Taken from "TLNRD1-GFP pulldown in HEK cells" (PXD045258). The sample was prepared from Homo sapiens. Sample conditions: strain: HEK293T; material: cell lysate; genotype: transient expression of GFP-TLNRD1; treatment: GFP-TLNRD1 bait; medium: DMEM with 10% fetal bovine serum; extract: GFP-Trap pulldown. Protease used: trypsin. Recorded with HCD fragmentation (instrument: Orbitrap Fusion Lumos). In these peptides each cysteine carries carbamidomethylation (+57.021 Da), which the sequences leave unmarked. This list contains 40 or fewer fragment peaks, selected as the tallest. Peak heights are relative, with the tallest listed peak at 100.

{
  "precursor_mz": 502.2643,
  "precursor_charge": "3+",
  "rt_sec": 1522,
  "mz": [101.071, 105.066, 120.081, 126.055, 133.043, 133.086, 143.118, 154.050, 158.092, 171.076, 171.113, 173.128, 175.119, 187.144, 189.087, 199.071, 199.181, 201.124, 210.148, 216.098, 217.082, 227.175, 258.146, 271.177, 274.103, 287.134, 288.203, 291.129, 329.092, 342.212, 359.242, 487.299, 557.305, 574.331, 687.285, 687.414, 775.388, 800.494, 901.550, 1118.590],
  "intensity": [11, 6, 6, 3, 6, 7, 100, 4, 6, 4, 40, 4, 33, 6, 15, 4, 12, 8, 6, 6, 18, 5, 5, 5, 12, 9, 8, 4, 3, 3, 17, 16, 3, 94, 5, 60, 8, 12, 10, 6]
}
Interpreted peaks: y1 (175.119) | y2 (288.203) | y3 (359.242) | y4 (487.299) | y5 (574.331) | y6 (687.414) | y7 (800.494) | y8 (901.550) | y10 (1118.590) | b2 (171.113) | b3 (258.146) | y1-NH3 (158.092) | y2-NH3 (271.177) | y3-NH3 (342.212) | y5-NH3 (557.305) | b7-H2O (687.285) | a2 (143.118) | internal LS-CO (173.128) | internal SE-CO (189.087) | internal SE-H2O (199.071) | internal LL-CO (199.181) | internal LS (201.124) | internal SQ (216.098) | internal SE (217.082) | internal LL (227.175) | internal SEG (274.103) | internal SQA (287.134) | imm(Q) (101.071) | imm(C(cam)) (133.043)
Peptide candidates:
  AVSEGCTLLSQALR (0.99)
Monoisotopic mass: 1503.7715 Da; Mass error: -0.3 ppm; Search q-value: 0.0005; Protein's organism: Homo sapiens; Precursor neutral mass: 1503.771 Da; Order not shown by the fragments: A1-V2, G5-C6